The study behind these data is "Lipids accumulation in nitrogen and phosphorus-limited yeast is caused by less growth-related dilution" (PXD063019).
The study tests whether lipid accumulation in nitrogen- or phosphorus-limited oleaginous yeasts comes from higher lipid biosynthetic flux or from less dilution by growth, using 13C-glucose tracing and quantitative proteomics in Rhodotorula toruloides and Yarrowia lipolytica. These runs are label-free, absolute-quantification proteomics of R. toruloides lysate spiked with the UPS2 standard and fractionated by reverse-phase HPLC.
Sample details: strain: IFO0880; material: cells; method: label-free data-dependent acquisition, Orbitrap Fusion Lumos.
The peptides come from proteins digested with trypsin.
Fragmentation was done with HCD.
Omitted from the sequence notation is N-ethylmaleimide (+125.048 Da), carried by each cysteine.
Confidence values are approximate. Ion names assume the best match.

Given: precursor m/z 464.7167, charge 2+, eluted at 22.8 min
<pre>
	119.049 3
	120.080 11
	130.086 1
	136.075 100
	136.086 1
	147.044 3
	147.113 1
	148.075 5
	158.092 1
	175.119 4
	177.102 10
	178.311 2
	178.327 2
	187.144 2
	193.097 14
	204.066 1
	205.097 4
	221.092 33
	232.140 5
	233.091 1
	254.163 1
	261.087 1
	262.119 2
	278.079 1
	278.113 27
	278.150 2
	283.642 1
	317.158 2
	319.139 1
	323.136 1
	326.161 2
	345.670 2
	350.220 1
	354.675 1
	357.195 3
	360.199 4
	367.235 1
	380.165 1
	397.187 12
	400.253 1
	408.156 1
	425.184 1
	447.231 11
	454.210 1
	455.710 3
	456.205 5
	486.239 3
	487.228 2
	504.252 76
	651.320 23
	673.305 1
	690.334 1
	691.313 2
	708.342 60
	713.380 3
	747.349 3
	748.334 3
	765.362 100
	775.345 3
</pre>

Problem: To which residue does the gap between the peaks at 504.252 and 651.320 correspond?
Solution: The match is phenylalanine (F): gap 147.068, residue mass 147.068.

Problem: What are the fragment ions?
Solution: 175.119 (y1 +R), 232.140 (y2 +G), 360.199 (y3 +Q), 447.231 (y4 +S), 504.252 (y5 +G), 651.320 (y6 +F), 326.161 (y6++), 708.342 (y7 +G), 354.675 (y7++), 765.362 (y8 +G), 221.092 (b2 +YG), 278.113 (b3 +G), 425.184 (b4 +F), 158.092 (y1-NH3), 486.239 (y5-H2O), 487.228 (y5-NH3), 317.158 (y6-H2O++), 690.334 (y7-H2O), 691.313 (y7-NH3), 345.670 (y7-H2O++), 747.349 (y8-H2O), 748.334 (y8-NH3), 193.097 (a2), 397.187 (a4), 455.710 (precursor-H2O++), 456.205 (precursor-NH3++), 177.102 (internal GF-CO), 205.097 (internal GF), 262.119 (internal GGF), 319.139 (internal GGFG), 120.080 (imm(F)), 136.075 (imm(Y))

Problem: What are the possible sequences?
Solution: YGGFGSQGR, probability 99%

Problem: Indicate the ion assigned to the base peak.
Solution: At m/z 136.075 the ion is imm(Y), which denotes the immonium ion of tyrosine.

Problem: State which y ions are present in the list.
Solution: y1, y2, y3, y4, y5, y6, y7 and y8.